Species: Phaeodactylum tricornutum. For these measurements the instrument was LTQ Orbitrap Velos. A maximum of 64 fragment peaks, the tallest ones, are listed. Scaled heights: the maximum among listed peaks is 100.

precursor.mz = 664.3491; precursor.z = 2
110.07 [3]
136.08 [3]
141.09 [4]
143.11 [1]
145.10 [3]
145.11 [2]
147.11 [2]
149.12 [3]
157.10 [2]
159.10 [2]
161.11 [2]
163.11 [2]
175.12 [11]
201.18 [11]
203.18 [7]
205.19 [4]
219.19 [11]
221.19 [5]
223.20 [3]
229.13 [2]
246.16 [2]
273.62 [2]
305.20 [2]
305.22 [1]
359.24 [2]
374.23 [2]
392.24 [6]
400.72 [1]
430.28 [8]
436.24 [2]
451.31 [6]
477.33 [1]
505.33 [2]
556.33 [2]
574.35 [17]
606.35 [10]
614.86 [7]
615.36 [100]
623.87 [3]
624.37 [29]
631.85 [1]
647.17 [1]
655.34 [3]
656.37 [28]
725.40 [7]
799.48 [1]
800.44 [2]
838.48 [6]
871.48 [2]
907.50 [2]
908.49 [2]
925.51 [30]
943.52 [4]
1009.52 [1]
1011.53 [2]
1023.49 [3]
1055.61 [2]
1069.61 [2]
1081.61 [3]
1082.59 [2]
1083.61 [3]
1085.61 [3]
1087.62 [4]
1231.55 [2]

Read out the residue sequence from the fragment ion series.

In neutral form, the 2+ precursor at m/z 664.3491 has a mass of 1326.684 Da.

The y ions, taken from the C-terminus, build up from water plus a proton (19.018):
y1 175.12: +156.10 = R
y2 246.16: +71.04 = A
y3 359.24: +113.08 = L/I
y4 430.28: +71.04 = A
y6 656.37: +226.09 = a gap (could be E + P, in either order)
Spacing between the final y ion and MH+: 671.32 = a gap, left open

The b ions, taken from the N-terminus, build up from a proton (1.007):
b1 392.24: +391.23 = S with the terminal +304.21
b2 505.33: +113.09 = L/I

b 505.33 plus y 656.37 differs from the neutral mass plus two protons by 167.00 = S(+79.97)

Partial sequence: (+304.21)-SLS(+79.97)<gap 226.09>ALAR. L = Leu or Ile.

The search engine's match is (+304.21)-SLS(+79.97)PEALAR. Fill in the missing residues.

The gap of 226.09 is PE, calculated 226.095.
Peptide mass: 1326.685 Da (calculated).

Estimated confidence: very high
Matched peaks:
175.12,y1
229.13,y2-17
246.16,y2
305.22,cleaved tag
359.24,y3
392.24,b1
430.28,y4
477.33,a2
505.33,b2
574.35,b3-98
615.36,p-98^2+
655.34,p-18^2+
656.37,y6
725.40,y7-98
800.44,b5-98
838.48,y8-98
871.48,b6-98
1055.61,b8-98